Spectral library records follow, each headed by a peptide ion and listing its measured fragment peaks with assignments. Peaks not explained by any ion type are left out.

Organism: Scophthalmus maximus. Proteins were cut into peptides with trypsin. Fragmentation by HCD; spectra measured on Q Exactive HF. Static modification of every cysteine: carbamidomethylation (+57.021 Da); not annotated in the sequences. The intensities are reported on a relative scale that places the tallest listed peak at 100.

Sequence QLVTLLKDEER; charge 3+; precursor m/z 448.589
175.119 (32) [y1]
214.155 (19) [a2]
304.163 (19) [y2]
338.666 (29) [y5++]
395.207 (32) [y6++]
424.258 (15) [b4-H2O]
433.205 (18) [y3]
442.586 (90) [prec-H2O+++]
451.751 (30) [y7++]
502.274 (100) [y8++]
537.344 (14) [b5-H2O]
548.229 (66) [y4]
551.809 (46) [y9++]
676.327 (73) [y5]
789.406 (38) [y6]
902.498 (13) [y7]
Estimated confidence: confident, 99%